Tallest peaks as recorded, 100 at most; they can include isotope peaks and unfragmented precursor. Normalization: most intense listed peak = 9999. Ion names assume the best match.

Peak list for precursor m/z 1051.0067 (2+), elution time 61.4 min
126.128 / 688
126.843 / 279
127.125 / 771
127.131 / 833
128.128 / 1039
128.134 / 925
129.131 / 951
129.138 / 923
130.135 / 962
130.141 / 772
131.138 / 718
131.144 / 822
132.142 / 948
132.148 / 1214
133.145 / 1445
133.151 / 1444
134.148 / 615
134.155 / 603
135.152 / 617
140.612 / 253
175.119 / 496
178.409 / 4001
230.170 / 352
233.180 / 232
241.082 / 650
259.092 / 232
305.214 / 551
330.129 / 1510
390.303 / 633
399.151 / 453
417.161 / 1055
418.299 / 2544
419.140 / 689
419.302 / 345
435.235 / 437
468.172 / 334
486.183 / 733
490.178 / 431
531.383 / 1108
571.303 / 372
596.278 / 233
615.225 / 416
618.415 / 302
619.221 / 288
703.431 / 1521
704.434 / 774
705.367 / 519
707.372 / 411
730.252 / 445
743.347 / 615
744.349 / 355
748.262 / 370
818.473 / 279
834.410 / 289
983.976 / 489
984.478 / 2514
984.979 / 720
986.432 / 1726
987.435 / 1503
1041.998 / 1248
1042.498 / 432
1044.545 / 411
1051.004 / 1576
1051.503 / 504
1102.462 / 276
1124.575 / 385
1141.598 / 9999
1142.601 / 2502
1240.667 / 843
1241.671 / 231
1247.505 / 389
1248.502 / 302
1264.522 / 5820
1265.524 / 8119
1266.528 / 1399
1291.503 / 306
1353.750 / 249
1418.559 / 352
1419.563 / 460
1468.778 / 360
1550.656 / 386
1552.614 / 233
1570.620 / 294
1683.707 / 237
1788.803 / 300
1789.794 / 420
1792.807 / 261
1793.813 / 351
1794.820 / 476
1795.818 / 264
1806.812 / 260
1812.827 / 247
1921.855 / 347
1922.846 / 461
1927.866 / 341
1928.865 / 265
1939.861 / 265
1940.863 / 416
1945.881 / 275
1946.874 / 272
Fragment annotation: y1 at 175.119 | y3 at 435.235 | y7 at 705.367 | y8 at 834.410 | y10 at 1044.545 | y11 at 1141.598 | y11²⁺ at 571.303 | y12 at 1240.667 | y13 at 1353.750 | y14 at 1468.778 | b2 at 259.092 | b3 at 330.129 | b4 at 417.161 | b7 at 748.262 | y11-NH3 at 1124.575 | b2-H2O at 241.082 | b4-H2O at 399.151 | b5-H2O at 486.183 | b6-H2O at 615.225 | b7-H2O at 730.252 | prec-H2O²⁺ at 1041.998 | prec²⁺ at 1051.004 | internal SSED at 419.140 | tag reporter at 126.128 | tag reporter at 127.125 | tag reporter at 127.131 | tag reporter at 128.128 | tag reporter at 128.134 | tag reporter at 129.131 | tag reporter at 129.138 | tag reporter at 130.135 | tag reporter at 130.141 | tag reporter at 131.138 | tag reporter at 131.144 | tag reporter at 132.142 | tag reporter at 132.148 | tag reporter at 133.145 | tag reporter at 133.151 | tag reporter at 134.148 | tag reporter at 134.155 | tag reporter at 135.152 | prec-H2O²⁺+i at 1042.498 | prec²⁺+i at 1051.503 | y11+i at 1142.601 | y12+i at 1241.671
Shortlist: {"[Acetyl]-SEASSEDLVPPLEAGAAPYR": "99%"}
Modified residues: acetylation on the N-terminus | Calculated mass: 2100.0011 Da | Precursor error: -1.1 ppm | Explained intensity: 48% | Bonds covered: 12 of 19 | Organism: Homo sapiens | Neutral mass: 2099.999 Da | Order taken from the database: S1-E2, S5-E6, P11-L12, A14-A17, P18-Y19

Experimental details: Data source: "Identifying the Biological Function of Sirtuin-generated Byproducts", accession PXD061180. The sample was obtained from Homo sapiens. Proteins were proteolysed with trypsin. The fragmentation method was HCD, and the measurements were made on Orbitrap Fusion Lumos.